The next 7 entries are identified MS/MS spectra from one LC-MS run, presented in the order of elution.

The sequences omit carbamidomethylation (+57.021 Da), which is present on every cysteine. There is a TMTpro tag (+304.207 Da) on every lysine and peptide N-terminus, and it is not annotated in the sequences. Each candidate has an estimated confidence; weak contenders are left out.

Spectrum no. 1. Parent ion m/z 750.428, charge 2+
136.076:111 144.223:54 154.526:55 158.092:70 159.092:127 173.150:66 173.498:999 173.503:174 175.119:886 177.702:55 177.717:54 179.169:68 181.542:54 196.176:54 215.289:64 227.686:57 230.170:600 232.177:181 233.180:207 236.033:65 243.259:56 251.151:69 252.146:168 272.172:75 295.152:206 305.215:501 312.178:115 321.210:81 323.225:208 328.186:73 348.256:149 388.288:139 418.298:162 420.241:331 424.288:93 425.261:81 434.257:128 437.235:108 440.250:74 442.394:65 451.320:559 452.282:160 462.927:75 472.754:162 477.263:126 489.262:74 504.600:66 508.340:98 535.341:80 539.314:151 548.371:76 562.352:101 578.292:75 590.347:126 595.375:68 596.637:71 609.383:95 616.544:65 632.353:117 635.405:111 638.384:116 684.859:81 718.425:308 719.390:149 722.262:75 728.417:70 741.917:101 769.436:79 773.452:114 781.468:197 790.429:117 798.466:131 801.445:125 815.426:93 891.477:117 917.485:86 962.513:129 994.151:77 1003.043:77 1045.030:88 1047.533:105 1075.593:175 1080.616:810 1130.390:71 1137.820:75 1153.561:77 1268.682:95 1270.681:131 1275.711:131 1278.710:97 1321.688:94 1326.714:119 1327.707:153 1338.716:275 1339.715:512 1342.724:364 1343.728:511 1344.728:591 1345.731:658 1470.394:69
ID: DGLEATALLHR (0.99)
Elemental formula: C59[13C]7H111N17[15N]2O20; Intensity explained: 26%; Measured neutral mass: 1498.841 Da
Peaks accounted for: y1-NH3 = 158.092, y1 = 175.119, y2-NH3 = 295.152, whole tag = 305.215, y2 = 312.178, b1 = 420.241, y3 = 425.261, b2 = 477.263, a3 = 562.352, b3 = 590.347, y5 = 609.383, b4 = 719.390, precursor-NH3²⁺ = 741.917, y7 = 781.468, b5 = 790.429, b6 = 891.477, b7 = 962.513, b8 = 1075.593, y10 = 1080.616

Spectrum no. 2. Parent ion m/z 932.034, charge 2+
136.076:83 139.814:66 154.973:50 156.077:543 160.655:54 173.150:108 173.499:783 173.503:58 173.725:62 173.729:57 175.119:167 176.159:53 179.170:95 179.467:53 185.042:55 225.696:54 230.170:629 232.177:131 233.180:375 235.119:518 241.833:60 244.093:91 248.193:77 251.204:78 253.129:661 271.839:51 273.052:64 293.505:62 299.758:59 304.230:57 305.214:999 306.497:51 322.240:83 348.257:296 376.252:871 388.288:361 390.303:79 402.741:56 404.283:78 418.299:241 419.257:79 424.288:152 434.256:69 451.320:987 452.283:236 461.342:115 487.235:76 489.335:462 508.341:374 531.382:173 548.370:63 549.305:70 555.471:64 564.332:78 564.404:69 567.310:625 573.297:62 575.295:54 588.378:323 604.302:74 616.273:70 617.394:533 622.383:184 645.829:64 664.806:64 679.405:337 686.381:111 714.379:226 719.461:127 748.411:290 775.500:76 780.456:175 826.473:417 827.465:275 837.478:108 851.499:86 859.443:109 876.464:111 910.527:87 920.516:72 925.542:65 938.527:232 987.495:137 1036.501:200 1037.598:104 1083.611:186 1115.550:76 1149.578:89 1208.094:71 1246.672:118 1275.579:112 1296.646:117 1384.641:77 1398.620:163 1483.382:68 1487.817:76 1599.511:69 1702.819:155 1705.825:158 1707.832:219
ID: ALQYGTVFGNGK (0.99)
Elemental formula: C73[13C]14H137N17[15N]4O23; Intensity explained: 37%; Measured neutral mass: 1862.053 Da
Peaks accounted for: imm. Y = 136.076, whole tag = 305.214, a1 = 348.257, b1 = 376.252, y1 = 451.320, a2 = 461.342, b2 = 489.335, y2 = 508.341, b3 = 617.394, y3 = 622.383, y4 = 679.405, b4 = 780.456, y5 = 826.473, b5 = 837.478, a6 = 910.527, b6-H2O = 920.516, y6 = 925.542, b6 = 938.527, b7 = 1037.598, y8 = 1083.611, y9 = 1246.672, y11 = 1487.817

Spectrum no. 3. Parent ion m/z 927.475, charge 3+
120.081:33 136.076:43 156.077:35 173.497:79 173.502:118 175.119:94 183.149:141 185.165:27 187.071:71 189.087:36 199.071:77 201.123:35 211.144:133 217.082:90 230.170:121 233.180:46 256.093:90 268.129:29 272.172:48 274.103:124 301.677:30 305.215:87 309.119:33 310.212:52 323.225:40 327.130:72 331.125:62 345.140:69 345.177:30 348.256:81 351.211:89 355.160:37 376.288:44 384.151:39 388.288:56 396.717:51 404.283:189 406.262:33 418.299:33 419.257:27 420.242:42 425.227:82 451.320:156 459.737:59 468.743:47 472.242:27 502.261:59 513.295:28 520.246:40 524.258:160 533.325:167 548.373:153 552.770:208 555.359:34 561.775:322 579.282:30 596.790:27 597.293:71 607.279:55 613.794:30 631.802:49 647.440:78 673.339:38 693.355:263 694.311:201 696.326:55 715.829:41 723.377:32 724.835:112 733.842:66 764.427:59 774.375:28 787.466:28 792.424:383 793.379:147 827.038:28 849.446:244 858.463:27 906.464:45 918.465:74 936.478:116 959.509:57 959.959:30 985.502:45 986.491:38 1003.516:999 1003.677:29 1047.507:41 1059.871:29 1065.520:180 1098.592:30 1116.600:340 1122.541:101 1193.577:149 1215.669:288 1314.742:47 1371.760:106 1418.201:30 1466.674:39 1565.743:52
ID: VECVGSEGASEGVVLPLVSSNSGSR (0.99)
Elemental formula: C109[13C]7H195N31[15N]2O43S; Intensity explained: 62%; Measured neutral mass: 2779.403 Da
Peaks accounted for: y1 = 175.119, LP-CO internal = 183.149, EG internal = 187.071, SE-CO internal = 189.087, SE-H2O internal = 199.071, LP internal = 211.144, SE internal = 217.082, GSE-H2O internal = 256.093, GSE internal = 274.103, whole tag = 305.215, VLP internal = 310.212, GSEG internal = 331.125, SEGA internal = 345.140, a1 = 376.288, b1 = 404.283, y10²⁺ = 502.261, y5 = 520.246, b2 = 533.325, y6 = 607.279, b3 = 693.355, y7 = 694.311, a4 = 764.427, b4 = 792.424, y8 = 793.379, b5 = 849.446, y9 = 906.464, b6-H2O = 918.465, b6 = 936.478, y10-H2O = 985.502, y10-NH3 = 986.491, y10 = 1003.516, b7-H2O = 1047.507, b7 = 1065.520, y11-H2O = 1098.592, y11 = 1116.600, b8 = 1122.541, b9 = 1193.577, y12 = 1215.669, y13 = 1314.742, y14 = 1371.760, b12 = 1466.674, b13 = 1565.743

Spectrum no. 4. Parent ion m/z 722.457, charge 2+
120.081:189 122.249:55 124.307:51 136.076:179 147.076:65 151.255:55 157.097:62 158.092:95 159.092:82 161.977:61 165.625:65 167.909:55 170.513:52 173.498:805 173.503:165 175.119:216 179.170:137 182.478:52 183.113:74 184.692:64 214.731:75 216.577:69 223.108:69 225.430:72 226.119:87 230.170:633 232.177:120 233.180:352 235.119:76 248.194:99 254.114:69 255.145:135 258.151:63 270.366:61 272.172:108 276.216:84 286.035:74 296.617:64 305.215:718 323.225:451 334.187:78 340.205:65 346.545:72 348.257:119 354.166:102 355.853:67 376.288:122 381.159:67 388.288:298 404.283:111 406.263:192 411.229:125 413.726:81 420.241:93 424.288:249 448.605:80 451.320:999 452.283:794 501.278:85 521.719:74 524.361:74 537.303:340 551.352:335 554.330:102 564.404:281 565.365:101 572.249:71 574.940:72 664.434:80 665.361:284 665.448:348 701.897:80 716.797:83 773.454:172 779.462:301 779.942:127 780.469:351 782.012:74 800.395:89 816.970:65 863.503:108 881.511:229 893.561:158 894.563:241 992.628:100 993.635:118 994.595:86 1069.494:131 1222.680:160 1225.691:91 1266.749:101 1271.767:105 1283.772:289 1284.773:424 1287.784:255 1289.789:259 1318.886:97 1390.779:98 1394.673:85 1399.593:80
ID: FVLDTLK (0.95)
Elemental formula: C56[13C]14H116N10[15N]4O17; Intensity explained: 28%; Measured neutral mass: 1442.899 Da
Peaks accounted for: imm. F = 120.081, whole tag = 305.215, a1 = 424.288, y1 = 451.320, b1 = 452.283, b2 = 551.352, y2 = 564.404, b3 = 664.434, y3 = 665.448, b4 = 779.462, y5 = 893.561, y6 = 992.628, y6 iso1 = 993.635

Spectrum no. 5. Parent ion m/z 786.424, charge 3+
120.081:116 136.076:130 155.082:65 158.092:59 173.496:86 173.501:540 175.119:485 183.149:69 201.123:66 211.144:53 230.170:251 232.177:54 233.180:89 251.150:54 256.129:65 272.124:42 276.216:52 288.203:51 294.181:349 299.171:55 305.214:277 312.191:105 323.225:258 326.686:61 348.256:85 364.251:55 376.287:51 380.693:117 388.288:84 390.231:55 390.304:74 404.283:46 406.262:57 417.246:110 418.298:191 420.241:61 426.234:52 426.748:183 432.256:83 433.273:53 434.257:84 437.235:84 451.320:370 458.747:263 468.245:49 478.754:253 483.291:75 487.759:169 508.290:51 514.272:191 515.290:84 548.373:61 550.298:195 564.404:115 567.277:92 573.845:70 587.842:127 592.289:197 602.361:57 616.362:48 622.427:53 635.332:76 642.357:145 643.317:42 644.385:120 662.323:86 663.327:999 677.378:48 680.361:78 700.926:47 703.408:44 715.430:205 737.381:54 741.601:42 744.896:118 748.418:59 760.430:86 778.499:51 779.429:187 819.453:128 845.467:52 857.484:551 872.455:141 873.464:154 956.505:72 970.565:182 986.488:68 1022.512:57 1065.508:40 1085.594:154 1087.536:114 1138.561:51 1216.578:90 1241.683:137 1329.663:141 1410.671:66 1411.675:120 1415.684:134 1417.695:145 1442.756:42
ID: DGDAPLTAAGVDLPGTAVLSGR (0.99)
Elemental formula: C95[13C]7H170N26[15N]2O35; Intensity explained: 35%; Measured neutral mass: 2356.250 Da
Peaks accounted for: y1-NH3 = 158.092, y1 = 175.119, PGT internal = 256.129, GVD internal = 272.124, PLT-H2O internal = 294.181, AAGV internal = 299.171, whole tag = 305.214, PLT internal = 312.191, b1 = 420.241, PGTAV internal = 426.234, y4 = 432.256, b3 = 592.289, y6 = 602.361, a4 = 635.332, b4 = 663.327, y7 = 703.408, y8 = 760.430, a6 = 845.467, y9 = 857.484, b6 = 873.464, b7-H2O = 956.505, y10 = 970.565, y11 = 1085.594, y13 = 1241.683

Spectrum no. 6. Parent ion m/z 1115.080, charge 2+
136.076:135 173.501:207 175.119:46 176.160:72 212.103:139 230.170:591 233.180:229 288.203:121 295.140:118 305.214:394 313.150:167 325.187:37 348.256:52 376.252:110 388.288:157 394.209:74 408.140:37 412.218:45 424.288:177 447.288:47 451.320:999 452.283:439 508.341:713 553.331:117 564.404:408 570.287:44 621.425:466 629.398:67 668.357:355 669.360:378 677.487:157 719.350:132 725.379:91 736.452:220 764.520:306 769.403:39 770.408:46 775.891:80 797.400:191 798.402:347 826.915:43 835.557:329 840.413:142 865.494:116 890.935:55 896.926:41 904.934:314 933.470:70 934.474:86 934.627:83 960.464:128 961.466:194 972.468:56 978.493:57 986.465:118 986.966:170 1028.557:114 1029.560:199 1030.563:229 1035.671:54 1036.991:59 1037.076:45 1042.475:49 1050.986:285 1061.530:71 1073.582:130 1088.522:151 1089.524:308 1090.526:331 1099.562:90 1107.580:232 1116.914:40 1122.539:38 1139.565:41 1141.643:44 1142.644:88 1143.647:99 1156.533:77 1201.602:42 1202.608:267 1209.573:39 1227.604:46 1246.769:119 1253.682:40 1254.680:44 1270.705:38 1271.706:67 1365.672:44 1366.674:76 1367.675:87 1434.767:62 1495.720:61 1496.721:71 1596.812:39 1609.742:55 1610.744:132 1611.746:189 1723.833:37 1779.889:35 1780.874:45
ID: FTDEYQLYEDIGK (0.99)
Elemental formula: C90[13C]14H155N17[15N]4O32; Intensity explained: 33%; Measured neutral mass: 2228.145 Da
Peaks accounted for: imm. Y = 136.076, whole tag = 305.214, DEY internal = 408.140, a1 = 424.288, y1 = 451.320, b1 = 452.283, y2 = 508.341, b2 = 553.331, y3 = 621.425, b3 = 668.357, y4 = 736.452, a4 = 769.403, b4 = 797.400, y5 = 865.494, b5 = 960.464, y6 = 1028.557, b6 = 1088.522, y7 = 1141.643, b7 = 1201.602

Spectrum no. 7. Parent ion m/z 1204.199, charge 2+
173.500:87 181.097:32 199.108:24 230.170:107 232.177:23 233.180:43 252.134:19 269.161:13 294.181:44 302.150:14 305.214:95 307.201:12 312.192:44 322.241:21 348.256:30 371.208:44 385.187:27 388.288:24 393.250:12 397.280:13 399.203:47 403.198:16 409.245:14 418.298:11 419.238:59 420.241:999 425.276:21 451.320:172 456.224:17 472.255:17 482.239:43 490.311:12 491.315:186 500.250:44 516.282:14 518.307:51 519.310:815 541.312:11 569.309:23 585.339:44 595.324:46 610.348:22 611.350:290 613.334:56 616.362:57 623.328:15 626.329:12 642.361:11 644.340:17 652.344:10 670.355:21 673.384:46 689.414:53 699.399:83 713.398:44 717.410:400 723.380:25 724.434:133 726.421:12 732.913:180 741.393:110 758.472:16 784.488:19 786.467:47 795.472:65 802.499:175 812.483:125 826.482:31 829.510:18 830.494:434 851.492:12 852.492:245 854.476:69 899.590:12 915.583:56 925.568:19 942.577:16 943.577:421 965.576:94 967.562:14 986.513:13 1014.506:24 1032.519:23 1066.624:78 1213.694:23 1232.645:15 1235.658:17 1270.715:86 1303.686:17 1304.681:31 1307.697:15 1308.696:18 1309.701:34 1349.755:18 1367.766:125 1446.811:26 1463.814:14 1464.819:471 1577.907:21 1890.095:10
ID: DVPTILPPGFTIGAICK (0.99)
Elemental formula: C99[13C]14H185N21[15N]4O29S; Intensity explained: 79%; Measured neutral mass: 2406.383 Da
Peaks accounted for: PT-H2O internal = 181.097, PT internal = 199.108, PPG internal = 252.134, PTI-H2O internal = 294.181, PGF internal = 302.150, whole tag = 305.214, PTI internal = 312.192, PPGF internal = 399.203, PGFT internal = 403.198, b1 = 420.241, PTIL internal = 425.276, y1 = 451.320, a2 = 491.315, PPGFT internal = 500.250, PGFTI internal = 516.282, b2 = 519.310, y2 = 611.350, PPGFTI internal = 613.334, b3 = 616.362, a4 = 689.414, b4-H2O = 699.399, b4 = 717.410, y3 = 724.434, y11²⁺ = 732.913, y4 = 795.472, a5 = 802.499, b5-H2O = 812.483, b5 = 830.494, y5 = 852.492, a6 = 915.583, b6-H2O = 925.568, b6 = 943.577, y6 = 965.576, y7 = 1066.624, y8 = 1213.694, y9 = 1270.715, y10-H2O = 1349.755, y10 = 1367.766, y11-H2O = 1446.811, y11 = 1464.819, y12 = 1577.907

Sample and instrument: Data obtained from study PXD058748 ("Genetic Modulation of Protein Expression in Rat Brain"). The material is from Rattus norvegicus. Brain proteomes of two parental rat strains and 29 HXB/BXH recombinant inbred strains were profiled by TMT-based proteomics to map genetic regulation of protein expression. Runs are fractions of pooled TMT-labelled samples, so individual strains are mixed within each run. Peptides were produced with trypsin as the protease. Acquired on Orbitrap Fusion with HCD.